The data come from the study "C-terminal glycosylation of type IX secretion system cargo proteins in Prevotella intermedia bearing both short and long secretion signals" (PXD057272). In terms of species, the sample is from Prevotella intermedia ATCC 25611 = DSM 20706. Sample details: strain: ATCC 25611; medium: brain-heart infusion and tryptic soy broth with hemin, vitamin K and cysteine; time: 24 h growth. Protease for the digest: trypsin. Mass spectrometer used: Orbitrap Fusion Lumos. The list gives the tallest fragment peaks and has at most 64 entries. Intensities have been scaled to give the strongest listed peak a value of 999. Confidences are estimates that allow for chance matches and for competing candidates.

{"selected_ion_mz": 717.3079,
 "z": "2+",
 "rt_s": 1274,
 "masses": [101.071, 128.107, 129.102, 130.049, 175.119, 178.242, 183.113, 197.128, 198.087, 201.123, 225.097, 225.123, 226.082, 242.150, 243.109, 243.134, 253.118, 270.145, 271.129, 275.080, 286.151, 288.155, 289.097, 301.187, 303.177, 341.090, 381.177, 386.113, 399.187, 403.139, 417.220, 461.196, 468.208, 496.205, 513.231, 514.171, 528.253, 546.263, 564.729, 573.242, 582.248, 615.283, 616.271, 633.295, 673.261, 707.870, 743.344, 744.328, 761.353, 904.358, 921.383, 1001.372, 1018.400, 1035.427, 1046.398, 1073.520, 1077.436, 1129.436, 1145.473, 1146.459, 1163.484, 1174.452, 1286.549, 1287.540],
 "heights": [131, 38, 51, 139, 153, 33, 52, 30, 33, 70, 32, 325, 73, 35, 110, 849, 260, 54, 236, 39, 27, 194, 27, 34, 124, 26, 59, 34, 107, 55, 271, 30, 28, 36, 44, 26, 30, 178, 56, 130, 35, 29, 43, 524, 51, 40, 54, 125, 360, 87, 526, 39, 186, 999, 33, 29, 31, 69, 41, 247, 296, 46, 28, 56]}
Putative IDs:
1. [Acetyl]-DLQNC[Carbamidomethyl]QSENQR, probability 0.80
Precursor neutral mass: 1432.601 Da
Interpreted peaks:
mz,ion
101.07,imm(Q)
130.05,a1
175.12,y1
242.15,LQ internal
243.11,QN internal
243.13,a2
253.12,b2-H2O
271.13,b2
275.08,NC[Carbamidomethyl] internal
286.15,y2-NH3
289.10,C[Carbamidomethyl]Q internal
303.18,y2
381.18,y6 2+
399.19,b3
403.14,QNC[Carbamidomethyl] internal
417.22,y3
461.20,y7 2+
496.21,b4-NH3
513.23,b4
528.25,y4-H2O
546.26,y4
573.24,y9-H2O 2+
582.25,y9 2+
615.28,y5-H2O
616.27,y5-NH3
633.30,y5
673.26,b5
743.34,y6-H2O
744.33,y6-NH3
761.35,y6
904.36,y7-NH3
921.38,y7
1018.40,y8-NH3
1035.43,y8
1145.47,y9-H2O
1146.46,y9-NH3
1163.48,y9